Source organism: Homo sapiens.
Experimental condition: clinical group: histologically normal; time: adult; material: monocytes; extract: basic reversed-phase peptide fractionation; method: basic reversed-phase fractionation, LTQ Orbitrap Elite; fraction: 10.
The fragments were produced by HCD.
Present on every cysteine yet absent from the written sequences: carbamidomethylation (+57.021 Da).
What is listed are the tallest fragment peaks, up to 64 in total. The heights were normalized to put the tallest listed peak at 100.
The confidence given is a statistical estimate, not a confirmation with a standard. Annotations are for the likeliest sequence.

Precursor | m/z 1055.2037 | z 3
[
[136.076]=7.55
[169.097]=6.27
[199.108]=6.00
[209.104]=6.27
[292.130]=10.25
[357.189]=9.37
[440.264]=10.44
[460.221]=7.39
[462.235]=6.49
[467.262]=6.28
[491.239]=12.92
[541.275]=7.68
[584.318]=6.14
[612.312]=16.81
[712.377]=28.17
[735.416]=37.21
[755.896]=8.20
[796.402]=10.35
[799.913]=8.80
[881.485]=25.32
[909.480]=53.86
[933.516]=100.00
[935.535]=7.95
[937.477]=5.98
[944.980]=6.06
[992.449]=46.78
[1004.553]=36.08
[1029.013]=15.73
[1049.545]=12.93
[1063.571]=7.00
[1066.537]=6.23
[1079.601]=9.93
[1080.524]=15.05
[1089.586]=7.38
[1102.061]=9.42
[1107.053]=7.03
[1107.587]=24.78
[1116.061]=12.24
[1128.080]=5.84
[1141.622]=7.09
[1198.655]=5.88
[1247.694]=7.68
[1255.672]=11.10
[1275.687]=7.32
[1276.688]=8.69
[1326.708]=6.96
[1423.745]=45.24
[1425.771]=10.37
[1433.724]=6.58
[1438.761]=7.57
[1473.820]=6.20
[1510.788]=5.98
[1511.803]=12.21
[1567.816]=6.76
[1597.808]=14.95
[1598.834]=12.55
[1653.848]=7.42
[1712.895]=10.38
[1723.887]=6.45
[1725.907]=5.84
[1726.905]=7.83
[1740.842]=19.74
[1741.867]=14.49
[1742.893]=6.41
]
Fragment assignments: 440.264 (y4) | 735.416 (y7) | 933.516 (y9) | 467.262 (y9++) | 1004.553 (y10) | 1141.622 (y11) | 1198.655 (y12) | 1255.672 (y13) | 1326.708 (y14) | 1423.745 (y15) | 712.377 (y15++) | 1510.788 (y16) | 755.896 (y16++) | 1597.808 (y17) | 1725.907 (y18) | 944.980 (y19++) | 1029.013 (y21++) | 1128.080 (y23++) | 357.189 (b3) | 541.275 (b5) | 612.312 (b6) | 796.402 (b8) | 909.480 (b9) | 1107.587 (b11) | 1275.687 (b13) | 1438.761 (b14) | 1653.848 (b16) | 1740.842 (b17) | 1080.524 (b22++) | 1116.061 (b23++) | 1089.586 (b11-H2O) | 1107.053 (b23-H2O++) | 584.318 (a6) | 881.485 (a9) | 1049.545 (p-NH3+++) | 169.097 (int. AP) | 199.108 (int. PT) | 209.104 (int. HA) | 292.130 (int. YQ) | 460.221 (int. PAYQ) | 491.239 (int. PAGGHA) | 136.076 (imm. Y) | 1276.688 (b13 iso1) | 1726.905 (y18 iso1)
Candidates:
#1 AREPSAPSIPTPAYQSSPAGGHAPTPPTPAPR (0.99)
Calculated monoisotopic mass: 3162.5847 Da
Error: +1.5 ppm
Bond coverage: 19 of 31
Taxon: Homo sapiens
Precursor neutral mass: 3162.589 Da